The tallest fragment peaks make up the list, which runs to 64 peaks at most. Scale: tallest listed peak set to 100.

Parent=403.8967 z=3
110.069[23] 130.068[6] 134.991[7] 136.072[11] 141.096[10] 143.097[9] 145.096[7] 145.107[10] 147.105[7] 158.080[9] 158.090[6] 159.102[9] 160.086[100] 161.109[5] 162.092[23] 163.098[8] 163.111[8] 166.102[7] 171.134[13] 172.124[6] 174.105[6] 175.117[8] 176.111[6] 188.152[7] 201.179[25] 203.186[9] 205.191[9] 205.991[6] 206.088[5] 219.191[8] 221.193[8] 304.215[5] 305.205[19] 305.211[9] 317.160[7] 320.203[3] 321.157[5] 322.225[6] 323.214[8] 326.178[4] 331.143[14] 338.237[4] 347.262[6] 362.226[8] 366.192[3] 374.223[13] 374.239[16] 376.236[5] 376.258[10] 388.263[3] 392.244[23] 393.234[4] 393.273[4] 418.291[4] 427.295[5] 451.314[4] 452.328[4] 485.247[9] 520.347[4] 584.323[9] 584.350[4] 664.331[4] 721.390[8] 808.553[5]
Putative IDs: {"[iTRAQ8plex]-SPHVFYR": "90%"}
Elemental formula: C50[13C]7H84N15[15N]O13 | Monoisotopic mass: 1208.6609 Da | Mass error: +6.1 ppm | Intensity explained: 16% | Bond coverage: 5 of 6 | Source protein: Ubiquitin carboxyl-terminal hydrolase 9X (Usp9x, P70398) | Species: Mus musculus | Order not fixed by the main ion series: F5-Y6
Interpreted peaks: 392.244 b1 | 110.069 Imm-H | 305.211 tag ion | 485.247 y3 | 584.323 y4 | 721.390 y5 | 175.117 y1 | 158.090 y1-NH3 | 321.157 y2-NH3

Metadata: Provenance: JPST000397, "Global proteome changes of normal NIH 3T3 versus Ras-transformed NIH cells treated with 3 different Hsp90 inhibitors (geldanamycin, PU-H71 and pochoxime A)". Biological source: Mus musculus. Sample conditions: material: cultured fibroblast cells; time: 24 h treatment; medium: DMEM with 10% fetal bovine serum; mixed in run: normal NIH-3T3 and Ras-transformed NIH-3T3 cells treated with vehicle (DMSO), geldanamycin, PU-H71 or pochoxime A. Protein digestion was performed with trypsin. The data come from TripleTOF 5600.